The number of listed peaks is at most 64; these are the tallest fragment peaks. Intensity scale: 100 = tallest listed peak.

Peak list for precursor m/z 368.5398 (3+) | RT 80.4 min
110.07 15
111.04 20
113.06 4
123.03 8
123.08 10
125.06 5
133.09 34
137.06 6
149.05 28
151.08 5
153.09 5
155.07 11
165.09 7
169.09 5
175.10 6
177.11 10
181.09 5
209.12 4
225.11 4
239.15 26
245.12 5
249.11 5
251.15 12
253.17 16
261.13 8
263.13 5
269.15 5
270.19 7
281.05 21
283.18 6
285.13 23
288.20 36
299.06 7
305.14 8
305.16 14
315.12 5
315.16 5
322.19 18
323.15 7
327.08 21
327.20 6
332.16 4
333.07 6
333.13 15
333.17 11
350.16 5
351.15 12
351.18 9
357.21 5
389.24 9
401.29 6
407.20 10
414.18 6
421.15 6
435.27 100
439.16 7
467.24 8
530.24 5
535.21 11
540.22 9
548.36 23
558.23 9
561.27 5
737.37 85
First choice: IHSSMILRF
Est. probability: 99%
Protein match: Zinc finger ZZ-type and EF-hand domain-containing protein 1 (ZZEF1, O43149)
Organism: Homo sapiens
Measured neutral mass: 1102.598 Da
Residues the ladder does not order: I1-H2, S3-M5, R8-F9
Assignments:
110.07	H immonium
251.15	b2
305.16	y2-NH3
322.19	y2
407.20	b4-H2O
435.27	y3
548.36	y4

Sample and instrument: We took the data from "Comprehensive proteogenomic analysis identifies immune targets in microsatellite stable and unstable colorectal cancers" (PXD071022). This sample is of Homo sapiens origin. Conditions of this sample: material: primary tumor tissue (colon); clinical group: colorectal adenocarcinoma; extract: HLA class I peptides (W6/32 immunoprecipitation). Proteolytic digestion was not part of the sample preparation. The instrument was Orbitrap Ascend.